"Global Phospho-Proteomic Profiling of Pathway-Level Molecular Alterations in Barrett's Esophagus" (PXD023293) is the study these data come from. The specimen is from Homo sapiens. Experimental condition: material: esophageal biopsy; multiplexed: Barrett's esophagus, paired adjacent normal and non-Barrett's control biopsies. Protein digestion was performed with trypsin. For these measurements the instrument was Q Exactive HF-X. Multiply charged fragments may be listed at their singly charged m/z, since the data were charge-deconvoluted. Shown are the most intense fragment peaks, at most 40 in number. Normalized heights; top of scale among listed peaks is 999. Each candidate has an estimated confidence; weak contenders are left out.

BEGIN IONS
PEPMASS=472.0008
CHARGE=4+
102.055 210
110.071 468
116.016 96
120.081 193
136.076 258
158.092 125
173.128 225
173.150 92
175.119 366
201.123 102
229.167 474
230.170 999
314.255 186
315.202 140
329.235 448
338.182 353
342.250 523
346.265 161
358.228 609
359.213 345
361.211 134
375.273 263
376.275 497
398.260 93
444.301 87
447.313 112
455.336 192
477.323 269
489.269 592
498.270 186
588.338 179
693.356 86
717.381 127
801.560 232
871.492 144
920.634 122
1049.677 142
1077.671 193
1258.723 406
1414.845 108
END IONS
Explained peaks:
376.275 y1 +K[TMT6plex]
477.323 y2 +T
329.235 b1 +[TMT6plex]-V
489.269 b2 +C[Carbamidomethyl]
588.338 b3 +V
717.381 b4 +E
102.055 immonium E
230.170 intact tag
Suggested sequence: [TMT6plex]-VC[Carbamidomethyl]VETVESGAM[Oxidation]TK[TMT6plex]
How sure: 0.99
Alternatives: n/a
Modifications: a TMT 6/10/11-plex tag on the N-terminus, carbamidomethylation on C2, oxidation on M11 and a TMT 6/10/11-plex tag on K13
Calculated mass: 1883.9738 Da
Precursor error: +0.1 ppm
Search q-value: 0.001
Protein: Isocitrate dehydrogenase [NADP], mitochondrial (IDH2, P48735)
Observed mass: 1883.974 Da
Residues whose order the peaks leave open: T5-M11